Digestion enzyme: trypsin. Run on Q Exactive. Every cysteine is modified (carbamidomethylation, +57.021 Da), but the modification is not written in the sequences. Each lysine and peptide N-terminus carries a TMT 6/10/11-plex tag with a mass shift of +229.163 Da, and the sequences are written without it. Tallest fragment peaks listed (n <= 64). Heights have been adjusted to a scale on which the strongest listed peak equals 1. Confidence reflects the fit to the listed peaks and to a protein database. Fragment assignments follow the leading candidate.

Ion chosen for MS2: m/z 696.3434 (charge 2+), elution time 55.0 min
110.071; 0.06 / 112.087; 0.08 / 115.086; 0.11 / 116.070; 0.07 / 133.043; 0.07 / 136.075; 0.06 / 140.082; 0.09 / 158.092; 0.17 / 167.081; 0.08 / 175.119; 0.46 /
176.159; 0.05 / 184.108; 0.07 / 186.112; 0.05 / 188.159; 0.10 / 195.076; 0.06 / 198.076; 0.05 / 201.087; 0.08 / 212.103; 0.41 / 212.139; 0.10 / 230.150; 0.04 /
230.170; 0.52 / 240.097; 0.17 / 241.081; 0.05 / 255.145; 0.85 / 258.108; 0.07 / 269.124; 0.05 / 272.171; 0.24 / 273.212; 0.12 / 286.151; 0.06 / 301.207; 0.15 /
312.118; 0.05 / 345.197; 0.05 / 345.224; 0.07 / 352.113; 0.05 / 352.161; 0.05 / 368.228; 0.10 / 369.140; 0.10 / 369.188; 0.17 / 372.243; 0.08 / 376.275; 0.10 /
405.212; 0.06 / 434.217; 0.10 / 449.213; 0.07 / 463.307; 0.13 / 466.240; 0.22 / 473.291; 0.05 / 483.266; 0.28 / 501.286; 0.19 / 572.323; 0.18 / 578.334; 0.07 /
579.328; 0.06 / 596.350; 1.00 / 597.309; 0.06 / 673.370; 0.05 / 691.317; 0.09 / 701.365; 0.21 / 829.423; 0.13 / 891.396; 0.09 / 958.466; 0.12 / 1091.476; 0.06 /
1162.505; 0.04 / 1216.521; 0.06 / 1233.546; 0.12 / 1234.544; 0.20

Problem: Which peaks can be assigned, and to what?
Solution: 112.087 is R-NH3 immonium, 158.092 is y1-NH3+, 175.119 is y1+, 230.170 is cleaved tag, 273.212 is a1+, 286.151 is y2-NH3+, 301.207 is b1+, 372.243 is b2+, 434.217 is y3+, 473.291 is a3+, 501.286 is b3+, 572.323 is b4+, 673.370 is a5+, 691.317 is y5+, 701.365 is b5+, 829.423 is b6+, 891.396 is y7+, 958.466 is b7+, 1091.476 is y9+

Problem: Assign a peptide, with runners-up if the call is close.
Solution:
#1 AAEAEQEMQR, probability 0.99

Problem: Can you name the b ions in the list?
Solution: b1, b2, b3, b4, b5, b6 and b7.